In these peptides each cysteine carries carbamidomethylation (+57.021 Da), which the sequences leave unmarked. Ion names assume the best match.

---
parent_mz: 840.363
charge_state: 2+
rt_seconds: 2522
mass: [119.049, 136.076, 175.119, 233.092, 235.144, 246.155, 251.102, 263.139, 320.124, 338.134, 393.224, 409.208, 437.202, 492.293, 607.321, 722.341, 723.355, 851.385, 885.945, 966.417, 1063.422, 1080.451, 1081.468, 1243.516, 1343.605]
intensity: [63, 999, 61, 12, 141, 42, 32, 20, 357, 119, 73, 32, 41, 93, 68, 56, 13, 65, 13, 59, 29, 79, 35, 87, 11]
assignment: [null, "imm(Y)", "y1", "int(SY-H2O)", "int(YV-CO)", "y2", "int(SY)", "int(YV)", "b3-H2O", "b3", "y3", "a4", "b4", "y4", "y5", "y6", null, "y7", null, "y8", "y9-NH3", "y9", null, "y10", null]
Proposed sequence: SSYVYNDEDDVFAR
Conf.: very high
PTMs: none
Elemental formula: C73H102N18O28
Calculated mass: 1678.7111 Da
Matched intensity: 95%
Cleavages seen: 11 of 13
Protein match: Deoxyribonuclease-1-like 1 (DNASE1L1, P49184)
Species: Homo sapiens
Measured neutral mass: 1678.711 Da
Order not fixed by the main ion series: S1-Y3

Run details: Species: Homo sapiens. Fragmentation mode: HCD.